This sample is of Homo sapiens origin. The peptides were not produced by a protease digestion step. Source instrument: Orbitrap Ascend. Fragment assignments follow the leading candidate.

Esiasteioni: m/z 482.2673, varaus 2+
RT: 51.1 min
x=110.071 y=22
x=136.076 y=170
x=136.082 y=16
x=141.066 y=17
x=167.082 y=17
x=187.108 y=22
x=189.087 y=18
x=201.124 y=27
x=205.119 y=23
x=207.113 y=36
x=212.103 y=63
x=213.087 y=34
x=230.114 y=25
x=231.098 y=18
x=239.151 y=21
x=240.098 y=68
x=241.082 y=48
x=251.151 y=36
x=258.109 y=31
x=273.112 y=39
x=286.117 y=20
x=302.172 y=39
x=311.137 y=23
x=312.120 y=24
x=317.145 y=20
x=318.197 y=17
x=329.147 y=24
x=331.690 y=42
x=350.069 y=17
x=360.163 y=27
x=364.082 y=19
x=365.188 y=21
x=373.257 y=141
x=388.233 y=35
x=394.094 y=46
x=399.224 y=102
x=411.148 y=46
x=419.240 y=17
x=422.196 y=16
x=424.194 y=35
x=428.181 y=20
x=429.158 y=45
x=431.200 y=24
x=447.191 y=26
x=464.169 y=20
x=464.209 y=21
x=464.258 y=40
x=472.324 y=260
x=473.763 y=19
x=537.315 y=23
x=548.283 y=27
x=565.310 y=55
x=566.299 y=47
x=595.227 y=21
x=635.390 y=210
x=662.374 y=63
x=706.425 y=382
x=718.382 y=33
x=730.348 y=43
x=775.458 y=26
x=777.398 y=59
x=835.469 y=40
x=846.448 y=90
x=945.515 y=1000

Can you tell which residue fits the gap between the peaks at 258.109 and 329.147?
The observed gap, 71.038, agrees with the residue mass of alanine (A), 71.037.

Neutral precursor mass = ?
Subtract 1.00728 from the m/z and multiply the result by 2: 962.520 Da.

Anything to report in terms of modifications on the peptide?
Modifications to report: none.

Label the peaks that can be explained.
* 373.257 = y3
* 472.324 = y4
* 635.390 = y5
* 318.197 = y5^2
* 706.425 = y6
* 835.469 = y7
* 258.109 = b2
* 329.147 = b3
* 846.448 = b7
* 240.098 = b2-18
* 241.082 = b2-17
* 311.137 = b3-18
* 312.120 = b3-17
* 730.348 = b6-17
* 365.188 = b6-18^2
* 230.114 = a2
* 419.240 = YVR internal
* 136.076 = Imm-Y

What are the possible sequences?
QEAYVRVV
Est. probability: 0.99